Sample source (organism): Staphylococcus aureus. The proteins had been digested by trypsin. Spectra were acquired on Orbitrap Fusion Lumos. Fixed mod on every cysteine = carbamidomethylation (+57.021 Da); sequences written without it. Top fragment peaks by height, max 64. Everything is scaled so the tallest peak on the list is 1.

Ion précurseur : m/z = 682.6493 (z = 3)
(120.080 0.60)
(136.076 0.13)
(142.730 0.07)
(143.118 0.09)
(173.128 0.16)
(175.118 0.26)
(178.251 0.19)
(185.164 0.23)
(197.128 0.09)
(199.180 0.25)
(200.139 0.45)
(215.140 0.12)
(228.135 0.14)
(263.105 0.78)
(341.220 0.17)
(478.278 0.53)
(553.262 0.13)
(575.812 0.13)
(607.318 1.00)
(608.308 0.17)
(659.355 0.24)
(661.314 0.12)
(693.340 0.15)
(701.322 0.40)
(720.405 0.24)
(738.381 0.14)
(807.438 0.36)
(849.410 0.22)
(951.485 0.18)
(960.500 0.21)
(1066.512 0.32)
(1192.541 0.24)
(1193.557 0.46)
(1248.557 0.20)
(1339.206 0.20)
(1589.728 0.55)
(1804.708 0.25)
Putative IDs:
#1 VLDNEMMFDGSSIEGFVR, 90%
Modifications: none
Calculated mass: 2044.9234 Da
Precursor neutral mass: 2044.926 Da
Order not shown by the fragments: V1-F8, G10-S11, G15-V17
Peak identities:
F immonium	120.080
y(1)+	175.118
a(2)+	185.164
y(4)+	478.278
b(5)-H2O+	553.262
y(5)+	607.318
y(6)+	720.405
y(7)+	807.438
y(9)+	951.485
y(10)+	1066.512